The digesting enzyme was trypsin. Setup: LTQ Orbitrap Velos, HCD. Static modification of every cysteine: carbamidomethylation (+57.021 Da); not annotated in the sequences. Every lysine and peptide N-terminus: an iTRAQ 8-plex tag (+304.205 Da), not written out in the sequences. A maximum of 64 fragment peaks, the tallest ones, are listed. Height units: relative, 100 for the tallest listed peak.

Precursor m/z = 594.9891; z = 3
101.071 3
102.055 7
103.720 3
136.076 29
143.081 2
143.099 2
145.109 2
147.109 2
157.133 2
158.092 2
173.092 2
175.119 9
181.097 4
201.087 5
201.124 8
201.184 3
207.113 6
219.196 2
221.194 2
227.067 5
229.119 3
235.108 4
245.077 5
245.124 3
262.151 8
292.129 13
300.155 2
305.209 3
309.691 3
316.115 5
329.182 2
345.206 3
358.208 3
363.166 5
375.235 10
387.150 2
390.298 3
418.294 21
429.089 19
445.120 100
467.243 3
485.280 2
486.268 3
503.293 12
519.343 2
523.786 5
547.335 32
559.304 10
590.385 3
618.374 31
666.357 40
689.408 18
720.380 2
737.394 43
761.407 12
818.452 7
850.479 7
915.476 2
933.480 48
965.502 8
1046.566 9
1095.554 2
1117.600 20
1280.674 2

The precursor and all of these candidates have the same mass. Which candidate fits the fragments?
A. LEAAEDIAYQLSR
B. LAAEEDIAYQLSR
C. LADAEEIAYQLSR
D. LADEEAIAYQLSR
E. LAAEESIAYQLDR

Candidate A: LEAAEDIAYQLSR. Matched b and y ions per candidate: 17 for A, 15 for B, 12 for C, 12 for D and 5 for E.

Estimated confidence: high
Fragment annotation:
| m/z | ion |
|---|---|
| 175.119 | y1 |
| 262.151 | y2 |
| 375.235 | y3 |
| 503.293 | y4 |
| 666.357 | y5 |
| 737.394 | y6 |
| 850.479 | y7 |
| 965.502 | y8 |
| 418.294 | b1 |
| 547.335 | b2 |
| 618.374 | b3 |
| 689.408 | b4 |
| 818.452 | b5 |
| 933.480 | b6 |
| 1046.566 | b7 |
| 1117.600 | b8 |
| 1280.674 | b9 |
| 158.092 | y1-17 |
| 245.124 | y2-17 |
| 358.208 | y3-17 |
| 485.280 | y4-18 |
| 486.268 | y4-17 |
| 915.476 | b6-18 |
| 390.298 | a1 |
| 519.343 | a2 |
| 590.385 | a3 |
| 143.081 | int AA |
| 173.092 | int EA-28 |
| 201.087 | int EA |
| 201.124 | int LS |
| 207.113 | int AY-28 |
| 227.067 | int ED-18 |
| 229.119 | int DI |
| 235.108 | int AY |
| 245.077 | int ED |
| 292.129 | int YQ |
| 300.155 | int DIA |
| 316.115 | int AED |
| 329.182 | int QLS |
| 363.166 | int AYQ |
| 387.150 | int AAED |
| 101.071 | Q immonium |
| 102.055 | E immonium |
| 136.076 | Y immonium |
| 305.209 | cleaved tag |